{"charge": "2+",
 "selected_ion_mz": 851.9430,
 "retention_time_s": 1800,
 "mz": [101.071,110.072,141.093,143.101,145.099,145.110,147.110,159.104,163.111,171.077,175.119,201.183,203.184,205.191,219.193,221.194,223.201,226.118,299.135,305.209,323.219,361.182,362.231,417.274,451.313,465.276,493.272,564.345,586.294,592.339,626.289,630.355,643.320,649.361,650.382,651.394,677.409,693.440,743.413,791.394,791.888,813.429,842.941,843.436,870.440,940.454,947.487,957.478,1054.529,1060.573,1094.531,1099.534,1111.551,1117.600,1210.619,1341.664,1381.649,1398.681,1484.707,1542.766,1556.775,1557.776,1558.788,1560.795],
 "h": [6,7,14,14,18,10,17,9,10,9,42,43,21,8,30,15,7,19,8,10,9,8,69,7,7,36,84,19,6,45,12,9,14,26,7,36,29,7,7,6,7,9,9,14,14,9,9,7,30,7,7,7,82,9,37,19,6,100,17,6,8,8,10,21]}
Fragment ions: 175.12 y1 +R, 361.18 y3 +GE, 586.29 y5 +PQ, 643.32 y6 +G, 813.43 y8 +GL, 870.44 y9 +G, 957.48 y10 +S, 1054.53 y11 +P, 1111.55 y12 +G, 1210.62 y13 +V, 1341.66 y14 +M, 362.23 b1 +(+304.21)-G, 493.27 b2 +M, 592.34 b3 +V, 649.36 b4 +G, 947.49 b8, 1060.57 b9 +L, 1117.60 b10 +G, 626.29 y6-17, 940.45 y10-17, 1094.53 y12-17, 465.28 a2, 564.35 a3, 842.94 precursor-18^2, 843.44 precursor-17^2, 226.12 int PQ, 299.14 int GPSG, 101.07 imm. Q
Putative peptide: (+304.21)-GMVGPSGGLGPQGER (99%)
Modifications: an iTRAQ 8-plex tag on the N-terminus
Molecular formula: C64[13C]7H119N22[15N]O23S
Calculated monoisotopic mass: 1701.8775 Da
Precursor mass error: -3.6 ppm
Intensity explained: 54%
Residues the ladder does not order: P11-Q12, G13-E14

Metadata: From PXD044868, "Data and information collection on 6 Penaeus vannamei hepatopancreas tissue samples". Sample from Penaeus vannamei. Sample details: material: hepatopancreas; treatment: white spot syndrome virus infection; time: 12 h post infection. Proteins were proteolysed with trypsin. Acquired on Q Exactive HF.